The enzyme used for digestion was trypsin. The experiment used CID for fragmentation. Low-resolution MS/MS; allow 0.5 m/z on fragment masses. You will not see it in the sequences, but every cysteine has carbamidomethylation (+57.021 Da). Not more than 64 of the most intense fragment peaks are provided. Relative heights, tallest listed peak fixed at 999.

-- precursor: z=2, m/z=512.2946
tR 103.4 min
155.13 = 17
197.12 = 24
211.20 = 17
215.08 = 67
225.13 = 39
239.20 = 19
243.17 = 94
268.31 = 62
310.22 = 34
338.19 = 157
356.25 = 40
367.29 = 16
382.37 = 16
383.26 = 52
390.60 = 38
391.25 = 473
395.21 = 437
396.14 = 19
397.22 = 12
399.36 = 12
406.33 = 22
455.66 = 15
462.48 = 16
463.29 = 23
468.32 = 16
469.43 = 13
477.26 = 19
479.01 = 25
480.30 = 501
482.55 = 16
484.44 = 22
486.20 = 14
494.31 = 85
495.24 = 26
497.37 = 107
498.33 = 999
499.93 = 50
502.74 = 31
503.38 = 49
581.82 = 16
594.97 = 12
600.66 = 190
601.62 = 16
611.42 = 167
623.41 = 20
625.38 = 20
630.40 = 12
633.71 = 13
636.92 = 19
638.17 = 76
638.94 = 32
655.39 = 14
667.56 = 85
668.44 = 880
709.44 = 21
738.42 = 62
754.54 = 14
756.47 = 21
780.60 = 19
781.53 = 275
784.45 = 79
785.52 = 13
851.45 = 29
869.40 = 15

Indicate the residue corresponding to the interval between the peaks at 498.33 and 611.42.
It works out to 113.09, which fits leucine or isoleucine (L/I) (residue mass 113.08).

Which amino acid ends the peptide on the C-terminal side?
The residue is lysine (K).

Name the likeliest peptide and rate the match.
ELLGLDDLK(+8.01)
Estimated confidence: 0.99
Other possibilities: -

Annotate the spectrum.
225.13 (b2-H2O), 243.17 (b2), 268.31 (y2), 338.19 (b3-H2O), 356.25 (b3), 383.26 (y3), 391.25 (y7²⁺), 395.21 (b4-H2O), 396.14 (b4-H2O isotope), 498.33 (y4), 503.38 (precursor-H2O²⁺), 611.42 (y5), 668.44 (y6), 738.42 (b7-H2O), 756.47 (b7), 781.53 (y7), 851.45 (b8-H2O)

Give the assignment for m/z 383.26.
m/z 383.26 corresponds to y3, i.e. the last 3 residues (DLK), charge 1+.